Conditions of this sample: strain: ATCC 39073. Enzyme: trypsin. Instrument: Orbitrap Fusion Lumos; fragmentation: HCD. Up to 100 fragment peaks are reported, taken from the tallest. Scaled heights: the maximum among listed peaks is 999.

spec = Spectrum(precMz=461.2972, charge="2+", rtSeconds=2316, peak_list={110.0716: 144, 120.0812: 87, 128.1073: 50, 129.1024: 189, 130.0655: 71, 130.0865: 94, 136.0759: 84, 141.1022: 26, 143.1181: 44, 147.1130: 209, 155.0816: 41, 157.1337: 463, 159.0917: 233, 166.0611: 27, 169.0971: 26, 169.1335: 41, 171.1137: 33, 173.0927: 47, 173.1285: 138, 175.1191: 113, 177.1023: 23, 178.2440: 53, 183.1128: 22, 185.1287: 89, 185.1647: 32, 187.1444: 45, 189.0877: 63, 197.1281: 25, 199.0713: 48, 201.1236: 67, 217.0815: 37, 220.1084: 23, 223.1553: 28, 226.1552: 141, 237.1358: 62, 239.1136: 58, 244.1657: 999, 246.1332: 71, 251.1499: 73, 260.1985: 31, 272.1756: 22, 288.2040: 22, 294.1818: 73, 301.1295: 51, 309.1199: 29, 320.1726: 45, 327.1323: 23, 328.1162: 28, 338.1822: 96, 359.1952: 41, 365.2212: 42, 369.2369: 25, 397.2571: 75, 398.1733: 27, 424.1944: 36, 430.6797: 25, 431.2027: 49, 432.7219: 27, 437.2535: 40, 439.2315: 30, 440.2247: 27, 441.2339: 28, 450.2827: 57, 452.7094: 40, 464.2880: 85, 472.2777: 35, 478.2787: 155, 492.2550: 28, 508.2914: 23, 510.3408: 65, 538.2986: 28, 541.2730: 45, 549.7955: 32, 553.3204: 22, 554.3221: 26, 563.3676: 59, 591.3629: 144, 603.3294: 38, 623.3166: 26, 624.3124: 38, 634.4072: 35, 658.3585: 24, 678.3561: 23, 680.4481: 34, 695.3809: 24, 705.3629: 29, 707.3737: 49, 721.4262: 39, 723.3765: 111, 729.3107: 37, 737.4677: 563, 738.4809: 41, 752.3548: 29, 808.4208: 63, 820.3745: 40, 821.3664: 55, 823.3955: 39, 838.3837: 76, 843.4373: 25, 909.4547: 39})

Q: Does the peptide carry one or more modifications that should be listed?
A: None.

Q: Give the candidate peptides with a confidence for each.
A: AIGGILHIK
Match probability: 99%
Other contenders: -

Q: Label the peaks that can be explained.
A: 147.1130 is y1, 260.1985 is y2, 397.2571 is y3, 510.3408 is y4, 680.4481 is y6, 737.4677 is y7, 369.2369 is y7^2, 185.1287 is b2, 129.1024 is y1-H2O, 130.0865 is y1-NH3, 157.1337 is a2, 110.0716 is immonium H
Probable second peptide in the scan: VTVHTANWIDPK (3+, m/z 460.91): 201.1236 is b2, 244.1657 is y2, 359.1952 is y3, 437.2535 is b4, 472.2777 is y4, 538.2986 is b5, 658.3585 is y5, 723.3765 is b7, 843.4373 is y7, 909.4547 is b8